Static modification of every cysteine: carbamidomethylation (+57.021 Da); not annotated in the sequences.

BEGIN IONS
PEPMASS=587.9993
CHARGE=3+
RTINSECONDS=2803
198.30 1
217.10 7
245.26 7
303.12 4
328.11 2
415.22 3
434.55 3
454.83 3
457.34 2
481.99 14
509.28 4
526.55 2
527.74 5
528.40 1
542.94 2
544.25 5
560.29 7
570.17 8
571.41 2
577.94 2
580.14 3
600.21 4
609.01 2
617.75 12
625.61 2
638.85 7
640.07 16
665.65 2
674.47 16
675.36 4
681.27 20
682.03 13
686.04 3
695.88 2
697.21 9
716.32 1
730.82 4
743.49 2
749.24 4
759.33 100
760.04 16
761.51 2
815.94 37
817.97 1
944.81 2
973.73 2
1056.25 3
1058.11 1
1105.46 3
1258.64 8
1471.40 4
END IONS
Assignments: 759.33 is y14^2; 815.94 is y15^2; 674.47 is y12^2; 481.99 is y13-H2O^3 or y13-NH3^3; 617.75 is y11^2; 245.26 is b2; 217.10 is a2; 730.82 is y13^2; 1105.46 is y10; 415.22 is b4
Peptide matches:
1) MLGLLEDASFPIKSLK (90%)
Chemical formula: C81H136N18O23S | Monoisotopic mass: 1760.9746 Da | Mass error: +0.8 ppm | Intensity explained: 52% | Source protein: Aspartate-semialdehyde dehydrogenase (asd, A0A2T5IRF1) | Residues: 20-35 | Order taken from the database: D7-K16

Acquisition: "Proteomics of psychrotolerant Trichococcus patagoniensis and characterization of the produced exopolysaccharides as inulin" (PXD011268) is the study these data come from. Organism(s): Trichococcus patagoniensis. The sample: strain: DSM 18806T; material: cells; treatment: growth at 30 °C; extract: French press lysate, in-gel tryptic digest; fraction: gel slice c. Proteolytic enzyme: trypsin. Tandem mass spectra were obtained on LTQ Orbitrap by means of CID fragmentation. Low-resolution MS/MS; allow 0.5 m/z on fragment masses.